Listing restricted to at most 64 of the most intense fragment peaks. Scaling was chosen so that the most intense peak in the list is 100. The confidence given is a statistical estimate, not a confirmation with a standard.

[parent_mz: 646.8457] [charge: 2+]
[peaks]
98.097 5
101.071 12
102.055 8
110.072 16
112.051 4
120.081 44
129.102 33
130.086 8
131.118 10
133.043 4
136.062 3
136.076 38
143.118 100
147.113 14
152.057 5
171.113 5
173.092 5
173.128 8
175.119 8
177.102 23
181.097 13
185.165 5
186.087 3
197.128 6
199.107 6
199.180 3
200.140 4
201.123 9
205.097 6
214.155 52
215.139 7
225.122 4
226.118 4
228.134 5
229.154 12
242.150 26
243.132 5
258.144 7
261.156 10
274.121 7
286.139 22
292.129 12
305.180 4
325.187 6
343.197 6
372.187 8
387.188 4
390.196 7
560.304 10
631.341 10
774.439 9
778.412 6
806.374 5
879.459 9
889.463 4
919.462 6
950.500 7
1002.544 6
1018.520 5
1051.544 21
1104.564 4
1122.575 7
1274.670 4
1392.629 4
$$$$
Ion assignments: 147.113 = y1, 261.156 = y2, 390.196 = y3, 560.304 = y5, 631.341 = y6, 778.412 = y7, 879.459 = y8, 950.500 = y9, 1051.544 = y10, 1122.575 = y11, 171.113 = b1, 242.150 = b2, 343.197 = b3, 129.102 = y1-H2O, 130.086 = y1-NH3, 372.187 = y3-H2O, 1104.564 = y11-H2O, 325.187 = b3-H2O, 143.118 = a1, 214.155 = a2, 173.092 = internal AT, 215.139 = internal IE-CO, 225.122 = internal IE-H2O, 243.132 = internal IE, 102.055 = imm(E), 120.081 = imm(F)
Call: [Carbamidomethyl]-LATATFAGIENK
Reliability: favoured

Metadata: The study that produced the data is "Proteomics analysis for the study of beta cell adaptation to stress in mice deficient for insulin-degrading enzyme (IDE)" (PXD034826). Sample species: Mus musculus. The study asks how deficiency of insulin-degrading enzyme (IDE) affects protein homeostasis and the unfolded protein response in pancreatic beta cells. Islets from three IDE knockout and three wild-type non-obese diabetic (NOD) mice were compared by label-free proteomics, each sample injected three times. Sample details: strain: NOD; material: pancreatic islets. Enzymatic digestion was performed using trypsin. Instrument | timsTOF. Where isotope peaks gave a fragment's charge, it was converted to its singly charged m/z.